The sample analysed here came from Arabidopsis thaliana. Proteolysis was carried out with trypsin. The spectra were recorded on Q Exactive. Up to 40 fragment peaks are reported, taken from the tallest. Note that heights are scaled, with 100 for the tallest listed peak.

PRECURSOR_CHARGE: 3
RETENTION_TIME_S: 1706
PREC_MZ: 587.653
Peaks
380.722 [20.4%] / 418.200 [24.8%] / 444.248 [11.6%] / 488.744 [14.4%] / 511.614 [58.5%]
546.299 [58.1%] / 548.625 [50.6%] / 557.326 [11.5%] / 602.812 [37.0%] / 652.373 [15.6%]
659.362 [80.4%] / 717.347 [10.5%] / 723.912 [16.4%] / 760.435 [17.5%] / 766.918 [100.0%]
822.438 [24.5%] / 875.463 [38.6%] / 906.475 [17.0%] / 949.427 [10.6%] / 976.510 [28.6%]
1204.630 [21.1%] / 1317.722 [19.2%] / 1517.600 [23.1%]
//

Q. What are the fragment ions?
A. y7^2+ = 380.722; y4 = 418.200; b4 = 444.248; y14^3+ = 511.614; y5 = 546.299; b5 = 557.326; y11^2+ = 602.812; y12^2+ = 659.362; y7 = 760.435; y14^2+ = 766.918; y15-H2O^2+ = 822.438; y8 = 875.463; y9 = 976.510; y11 = 1204.630; y12 = 1317.722

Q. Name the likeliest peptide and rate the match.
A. VESKLDLTDTIKDGAR
Match confidence: 99%